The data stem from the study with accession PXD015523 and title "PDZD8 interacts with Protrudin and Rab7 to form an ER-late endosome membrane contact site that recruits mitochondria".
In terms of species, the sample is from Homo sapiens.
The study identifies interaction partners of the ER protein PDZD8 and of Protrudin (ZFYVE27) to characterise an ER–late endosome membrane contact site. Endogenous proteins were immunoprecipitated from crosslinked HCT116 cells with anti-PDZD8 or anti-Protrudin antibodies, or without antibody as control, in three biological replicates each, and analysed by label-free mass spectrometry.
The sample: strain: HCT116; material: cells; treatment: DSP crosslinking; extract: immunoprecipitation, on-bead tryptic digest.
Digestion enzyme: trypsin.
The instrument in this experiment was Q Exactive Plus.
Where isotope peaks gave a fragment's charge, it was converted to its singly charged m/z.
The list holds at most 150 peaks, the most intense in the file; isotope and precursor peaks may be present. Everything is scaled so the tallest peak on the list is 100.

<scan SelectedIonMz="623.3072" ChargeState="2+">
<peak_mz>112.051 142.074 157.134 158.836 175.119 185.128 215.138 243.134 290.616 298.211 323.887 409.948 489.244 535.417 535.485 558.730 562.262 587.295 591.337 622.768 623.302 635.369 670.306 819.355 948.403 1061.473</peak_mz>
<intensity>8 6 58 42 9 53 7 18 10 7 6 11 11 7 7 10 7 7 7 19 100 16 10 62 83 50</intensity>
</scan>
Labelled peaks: 175.119 is y1 +R, 489.244 is y4 +EQG, 819.355 is y7 +SDQ, 948.403 is y8 +E, 1061.473 is y9 +I, 185.128 is b2 +AI, 298.211 is b3 +I, 157.134 is a2, 623.302 is precursor^2+, 215.138 is internal IE-CO, 243.134 is internal IE
Top candidate: AIIESDQEQGR, secure, 99%
PTMs: none
Mass error: +0.1 ppm
Bond coverage: 5 of 10
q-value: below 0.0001
Protein match: Secernin-1 (SCRN1, Q12765)
Position in protein: 356-366
Taxon: Homo sapiens
Residues the ladder does not order: A1-I2, S5-Q7, E8-G10